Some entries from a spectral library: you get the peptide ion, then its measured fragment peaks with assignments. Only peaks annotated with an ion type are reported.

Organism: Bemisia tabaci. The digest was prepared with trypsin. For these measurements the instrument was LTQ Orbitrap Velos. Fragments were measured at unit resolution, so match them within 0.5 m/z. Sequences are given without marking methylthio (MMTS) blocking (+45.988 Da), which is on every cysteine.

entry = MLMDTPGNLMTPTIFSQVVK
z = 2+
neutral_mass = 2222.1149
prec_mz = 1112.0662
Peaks
    peak 707.40 201 y6
    peak 708.49 64 y6 13C
    peak 807.54 86 y15-H2O(2+)
    peak 816.63 420 y15(2+)
    peak 820.34 56 y7
    peak 842.30 75 b8-H2O
    peak 860.32 58 b8
    peak 867.18 241 y16(2+)
    peak 955.30 98 b9-H2O
    peak 956.31 148 b9-NH3
    peak 957.28 55 b9-NH3 13C
    peak 973.34 245 b9
    peak 974.38 124 b9 13C
    peak 989.72 86 y18(2+)
    peak 1018.45 1000 y9
    peak 1019.44 400 y9 13C
    peak 1086.33 75 b10-H2O
    peak 1087.38 145 b10-NH3
    peak 1088.37 74 b10-NH3 13C
    peak 1119.50 206 y10
    peak 1120.52 123 y10 13C
    peak 1187.33 123 b11-H2O
    peak 1188.37 147 b11-NH3
    peak 1189.43 54 b11-NH3 13C
    peak 1205.36 266 b11
    peak 1206.42 159 b11 13C
    peak 1250.52 624 y11
    peak 1251.51 369 y11 13C
    peak 1363.61 218 y12
    peak 1364.58 130 y12 13C
    peak 1498.50 55 b14-H2O
    peak 1516.52 68 b14
    peak 1534.57 68 y14
    peak 1631.70 758 y15
    peak 1632.68 529 y15 13C
P(correct): 99%

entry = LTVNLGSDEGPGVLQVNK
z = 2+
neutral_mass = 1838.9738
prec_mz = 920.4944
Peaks
    peak 488.33 302 y4
    peak 541.31 138 b5
    peak 601.34 682 y5
    peak 602.37 115 y5 13C
    peak 650.44 86 y13(2+)
    peak 763.84 184 y15(2+)
    peak 800.35 191 b8
    peak 813.48 298 y16(2+)
    peak 854.42 515 y8
    peak 855.47 226 y8 13C
    peak 894.38 230 y9-NH3
    peak 895.53 100 y9-NH3 13C
    peak 969.44 107 b10-NH3
    peak 986.42 106 b10
    peak 1022.47 108 y10-H2O
    peak 1040.44 400 y10
    peak 1041.42 126 y10 13C
    peak 1140.55 137 b12
    peak 1155.43 289 y11
    peak 1156.60 136 y11 13C
    peak 1221.49 213 b13-H2O
    peak 1222.52 154 b13-H2O 13C
    peak 1239.42 285 b13
    peak 1240.46 123 b13 13C
    peak 1242.47 233 y12
    peak 1243.54 131 y12 13C
    peak 1299.48 1000 y13
    peak 1300.50 559 y13 13C
    peak 1335.49 130 b14-NH3
    peak 1352.55 202 b14
    peak 1353.51 112 b14 13C
    peak 1412.53 165 y14
    peak 1480.47 168 b15
    peak 1579.60 134 b16
    peak 1580.60 91 b16 13C
P(correct): 99%

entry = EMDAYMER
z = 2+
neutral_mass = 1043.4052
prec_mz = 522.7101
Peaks
    peak 175.03 45 y1
    peak 261.15 24 b2
    peak 393.11 105 y6(2+)
    peak 435.34 956 y3
    peak 436.45 64 y3 13C
    peak 447.27 21 b4
    peak 513.82 292 parent-H2O(2+)
    peak 580.28 32 y4-H2O
    peak 592.15 726 b5-H2O
    peak 593.28 49 b5-H2O 13C
    peak 598.23 1000 y4
    peak 599.33 81 y4 13C
    peak 610.12 25 b5
    peak 669.23 129 y5
    peak 670.36 21 y5 13C
    peak 723.18 234 b6-H2O
    peak 784.23 248 y6
    peak 852.27 62 b7-H2O
P(correct): 99%